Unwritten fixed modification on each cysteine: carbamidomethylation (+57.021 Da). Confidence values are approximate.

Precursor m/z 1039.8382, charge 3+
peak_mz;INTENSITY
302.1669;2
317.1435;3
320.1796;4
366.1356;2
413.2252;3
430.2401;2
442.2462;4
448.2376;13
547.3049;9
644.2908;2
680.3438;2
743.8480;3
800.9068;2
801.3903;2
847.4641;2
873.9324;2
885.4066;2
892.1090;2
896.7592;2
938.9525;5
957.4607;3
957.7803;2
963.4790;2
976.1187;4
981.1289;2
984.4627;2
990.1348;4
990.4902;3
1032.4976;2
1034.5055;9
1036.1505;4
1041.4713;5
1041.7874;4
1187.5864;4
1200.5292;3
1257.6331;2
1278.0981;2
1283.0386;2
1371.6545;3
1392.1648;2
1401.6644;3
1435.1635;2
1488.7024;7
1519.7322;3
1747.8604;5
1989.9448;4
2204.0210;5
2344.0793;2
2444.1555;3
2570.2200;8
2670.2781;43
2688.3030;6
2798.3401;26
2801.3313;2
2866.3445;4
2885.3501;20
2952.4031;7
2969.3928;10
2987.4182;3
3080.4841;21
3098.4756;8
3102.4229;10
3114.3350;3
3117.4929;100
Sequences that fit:
1) YGVKPHDIFEANDLFENTNHTQVQSTL [0.80]
2) something else [0.20]
Observed mass: 3116.493 Da
Interpreted peaks:
302.1669: y(3)-H2O
317.1435: internal QST
320.1796: y(3)
430.2401: b(4)-H2O
448.2376: y(4)
547.3049: y(5)
743.8480: b(13) 2+
873.9324: b(15) 2+
957.4607: y(17)-H2O 2+
1257.6331: b(11)
1278.0981: y(22)-H2O 2+
1371.6545: b(12)
1989.9448: b(17)
2670.2781: b(23)
2798.3401: b(24)
2885.3501: b(25)
2969.3928: b(26)-NH3
3117.4929: precursor

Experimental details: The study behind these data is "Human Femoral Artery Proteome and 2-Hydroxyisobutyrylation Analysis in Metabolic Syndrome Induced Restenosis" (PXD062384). Material from Homo sapiens was analysed. The proteins had been digested by trypsin. For these measurements the instrument was timsTOF Pro. Processing: isotope clusters collapsed and converted to charge 1; other peaks left as measured.